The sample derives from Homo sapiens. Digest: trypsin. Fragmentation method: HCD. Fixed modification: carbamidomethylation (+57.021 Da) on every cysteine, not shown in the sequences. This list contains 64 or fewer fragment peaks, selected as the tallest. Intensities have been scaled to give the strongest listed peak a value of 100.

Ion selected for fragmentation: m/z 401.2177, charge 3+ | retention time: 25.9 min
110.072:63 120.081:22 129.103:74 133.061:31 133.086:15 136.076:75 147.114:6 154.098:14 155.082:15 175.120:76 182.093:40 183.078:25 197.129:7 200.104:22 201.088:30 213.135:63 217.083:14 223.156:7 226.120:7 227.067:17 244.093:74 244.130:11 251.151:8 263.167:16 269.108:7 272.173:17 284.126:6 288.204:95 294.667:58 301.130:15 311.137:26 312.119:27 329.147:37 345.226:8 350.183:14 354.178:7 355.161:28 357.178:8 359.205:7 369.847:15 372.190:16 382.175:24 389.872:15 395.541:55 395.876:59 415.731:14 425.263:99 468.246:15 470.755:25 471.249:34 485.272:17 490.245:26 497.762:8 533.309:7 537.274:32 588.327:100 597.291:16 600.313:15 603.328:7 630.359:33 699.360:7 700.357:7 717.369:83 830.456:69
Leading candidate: KDQLEYHIR, 99%
Formula: C53H84N16O16 | Calculated mass: 1200.6251 Da | Precursor error: +5.1 ppm | Explained intensity: 66% | Cleavages seen: 8 of 8 | Order not shown by the fragments: none
Explained peaks:
110.072 → immonium H
136.076 → immonium Y
175.120 → y1
213.135 → y3(2+)
223.156 → internal HI-28
226.120 → b2-18
244.093 → internal DQ
244.130 → b2
251.151 → internal HI
288.204 → y2
294.667 → y4(2+)
301.130 → internal YH
350.183 → y5-18(2+)
354.178 → b3-18
355.161 → b3-17
357.178 → internal DQL
372.190 → b3
395.541 → parent-17(3+)
395.876 → parent-17(3+) isotope
415.731 → y6(2+)
425.263 → y3
468.246 → b4-17
470.755 → y7-18(2+)
471.249 → y7-17(2+)
485.272 → b4
537.274 → y8(2+)
588.327 → y4
597.291 → b5-17
699.360 → y5-18
717.369 → y5
830.456 → y6